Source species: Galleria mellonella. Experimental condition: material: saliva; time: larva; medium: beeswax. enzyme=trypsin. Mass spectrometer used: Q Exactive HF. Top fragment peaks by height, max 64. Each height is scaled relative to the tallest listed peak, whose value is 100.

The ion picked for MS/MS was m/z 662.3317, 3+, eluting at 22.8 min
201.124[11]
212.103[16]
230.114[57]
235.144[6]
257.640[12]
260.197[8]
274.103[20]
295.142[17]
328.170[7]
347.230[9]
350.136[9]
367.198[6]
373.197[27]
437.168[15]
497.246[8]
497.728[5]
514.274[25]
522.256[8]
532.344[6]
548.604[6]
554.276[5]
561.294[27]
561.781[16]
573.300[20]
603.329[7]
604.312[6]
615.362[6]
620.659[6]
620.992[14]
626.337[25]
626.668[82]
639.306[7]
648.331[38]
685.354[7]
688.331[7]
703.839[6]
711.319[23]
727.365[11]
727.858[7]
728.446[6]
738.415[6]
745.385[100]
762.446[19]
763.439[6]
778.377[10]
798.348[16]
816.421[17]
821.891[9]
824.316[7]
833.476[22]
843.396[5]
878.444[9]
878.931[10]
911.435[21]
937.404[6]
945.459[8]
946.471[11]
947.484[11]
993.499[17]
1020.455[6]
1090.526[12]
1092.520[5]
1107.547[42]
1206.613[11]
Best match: TQLSGEYVNC[Carbamidomethyl]ATEK[Carbamidomethyl]SIK
Conf.: 0.85
Competing matches: other (0.15)
Precursor mass error: +8.1 ppm; Intensity explained: 33%; Backbone bonds with an ion: 12 of 16; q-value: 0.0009; Measured neutral mass: 1983.973 Da; Residues the ladder does not order: T1-Q2, G5-E6, T12-E13, I16-K17
Ions assigned:
y2 260.197
y3 347.230
y4 532.344
y6 762.446
y7 833.476
y8 993.499
y9 1107.547
y9++ 554.276
y10 1206.613
y11++ 685.354
y13++ 778.377
y14++ 821.891
y15++ 878.444
b2 230.114
y9-NH3 1090.526
b2-H2O 212.103
b16-NH3++ 911.435
internal SGE 274.103
internal GEY 350.136
internal SGEY 437.168